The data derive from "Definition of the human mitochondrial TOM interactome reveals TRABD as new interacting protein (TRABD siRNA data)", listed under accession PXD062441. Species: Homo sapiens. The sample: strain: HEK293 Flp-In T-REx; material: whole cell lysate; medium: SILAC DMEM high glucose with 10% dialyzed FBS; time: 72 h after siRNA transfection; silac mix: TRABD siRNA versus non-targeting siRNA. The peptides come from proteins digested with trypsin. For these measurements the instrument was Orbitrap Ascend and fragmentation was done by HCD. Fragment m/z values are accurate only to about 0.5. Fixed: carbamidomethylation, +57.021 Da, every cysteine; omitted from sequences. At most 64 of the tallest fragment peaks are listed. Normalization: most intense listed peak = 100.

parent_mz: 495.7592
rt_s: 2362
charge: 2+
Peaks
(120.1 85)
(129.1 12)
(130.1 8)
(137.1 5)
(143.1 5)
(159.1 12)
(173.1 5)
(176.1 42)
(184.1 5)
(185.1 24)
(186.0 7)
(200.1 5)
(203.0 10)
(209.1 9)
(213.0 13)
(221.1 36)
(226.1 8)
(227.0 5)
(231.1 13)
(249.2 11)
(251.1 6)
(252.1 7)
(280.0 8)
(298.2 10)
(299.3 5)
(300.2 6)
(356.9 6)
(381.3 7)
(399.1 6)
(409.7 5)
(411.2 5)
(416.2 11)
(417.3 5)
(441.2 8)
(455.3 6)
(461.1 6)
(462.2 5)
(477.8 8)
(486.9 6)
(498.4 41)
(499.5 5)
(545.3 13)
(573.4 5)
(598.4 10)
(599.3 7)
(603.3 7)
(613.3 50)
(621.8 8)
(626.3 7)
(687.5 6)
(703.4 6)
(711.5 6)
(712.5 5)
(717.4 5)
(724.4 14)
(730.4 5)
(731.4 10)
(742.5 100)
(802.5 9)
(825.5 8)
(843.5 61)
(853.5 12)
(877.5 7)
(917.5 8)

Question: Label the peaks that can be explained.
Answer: {"185.1": "y1", "221.1": "a2", "231.1": "b2-H2O", "249.2": "b2", "298.2": "y2", "411.2": "y3", "486.9": "p-H2O++", "498.4": "y4", "499.5": "y4 isotope", "613.3": "y5", "724.4": "y6-H2O", "742.5": "y6", "825.5": "y7-H2O", "843.5": "y7"}

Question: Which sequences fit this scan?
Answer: FTEDSLLR[Label:13C(6)15N(4)] - 99%

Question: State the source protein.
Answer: DNA (cytosine-5)-methyltransferase 1 (DNMT1, P26358), residues 545 to 552.

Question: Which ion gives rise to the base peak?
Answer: Peak at m/z 742.5, assigned y6: the last 6 residues (EDSLLR), charge 1+.